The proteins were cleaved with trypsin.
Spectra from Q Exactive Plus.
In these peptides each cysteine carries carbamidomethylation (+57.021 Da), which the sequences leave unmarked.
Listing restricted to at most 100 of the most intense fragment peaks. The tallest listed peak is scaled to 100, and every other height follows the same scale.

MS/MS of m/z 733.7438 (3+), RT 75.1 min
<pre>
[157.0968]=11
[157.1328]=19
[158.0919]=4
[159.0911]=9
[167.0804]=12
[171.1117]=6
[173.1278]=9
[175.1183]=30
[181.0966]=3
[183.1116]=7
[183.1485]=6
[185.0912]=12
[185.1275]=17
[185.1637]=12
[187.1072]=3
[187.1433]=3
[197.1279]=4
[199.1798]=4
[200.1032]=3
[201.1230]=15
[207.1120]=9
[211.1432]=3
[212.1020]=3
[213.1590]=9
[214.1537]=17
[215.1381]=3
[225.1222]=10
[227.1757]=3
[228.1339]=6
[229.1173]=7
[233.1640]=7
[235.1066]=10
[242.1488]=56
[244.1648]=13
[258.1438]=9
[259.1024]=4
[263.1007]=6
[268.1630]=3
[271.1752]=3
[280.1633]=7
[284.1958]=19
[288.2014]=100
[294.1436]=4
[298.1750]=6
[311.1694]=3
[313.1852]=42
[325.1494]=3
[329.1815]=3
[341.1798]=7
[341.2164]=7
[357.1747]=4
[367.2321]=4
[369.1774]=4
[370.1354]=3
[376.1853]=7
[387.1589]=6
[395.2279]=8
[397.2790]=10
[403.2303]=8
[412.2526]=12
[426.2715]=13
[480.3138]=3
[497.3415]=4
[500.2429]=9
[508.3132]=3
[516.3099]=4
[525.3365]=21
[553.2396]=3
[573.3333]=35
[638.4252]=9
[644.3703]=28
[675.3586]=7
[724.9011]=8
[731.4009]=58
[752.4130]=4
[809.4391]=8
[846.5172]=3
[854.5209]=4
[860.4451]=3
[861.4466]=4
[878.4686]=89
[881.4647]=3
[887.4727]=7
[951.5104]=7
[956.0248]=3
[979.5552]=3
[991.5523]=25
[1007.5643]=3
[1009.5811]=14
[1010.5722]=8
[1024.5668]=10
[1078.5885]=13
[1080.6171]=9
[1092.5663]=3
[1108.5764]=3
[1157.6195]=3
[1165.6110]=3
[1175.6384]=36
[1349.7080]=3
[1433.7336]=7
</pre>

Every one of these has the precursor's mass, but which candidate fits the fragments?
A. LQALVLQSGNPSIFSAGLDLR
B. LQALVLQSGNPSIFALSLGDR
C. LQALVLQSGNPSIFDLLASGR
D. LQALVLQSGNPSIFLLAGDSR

A. Matched b and y fragment ions: 19 for A, 15 for B, 15 for C and 15 for D.

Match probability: 99%
Ion assignments:
175.1183  y(1)
288.2014  y(2)
403.2303  y(3)
516.3099  y(4)
573.3333  y(5)
644.3703  y(6)
731.4009  y(7)
878.4686  y(8)
991.5523  y(9)
1078.5885  y(10)
1175.6384  y(11)
1433.7336  y(14)
887.4727  y(17)++
242.1488  b(2)
313.1852  b(3)
426.2715  b(4)
525.3365  b(5)
638.4252  b(6)
1024.5668  b(10)
158.0919  y(1)-NH3
271.1752  y(2)-NH3
861.4466  y(8)-NH3
1157.6195  y(11)-H2O
225.1222  b(2)-NH3
508.3132  b(5)-NH3
214.1537  a(2)
497.3415  a(5)
157.0968  int PS-CO
157.1328  int AL-CO
167.0804  int PS-H2O
171.1117  int GL
173.1278  int SI-CO
183.1116  int SI-H2O
185.0912  int PS
185.1275  int AL
185.1637  int LV-CO
200.1032  int QA
201.1230  int SI
207.1120  int FS-CO
212.1020  int NP
213.1590  int LV
229.1173  int LD
235.1066  int FS
259.1024  int SGN
280.1633  int PSI-H2O
284.1958  int ALV
298.1750  int PSI
311.1694  int LQS-H2O
329.1815  int LQS
341.2164  int VLQ
357.1747  int AGLD
387.1589  int QSGN
397.2790  int ALVL
412.2526  int QALV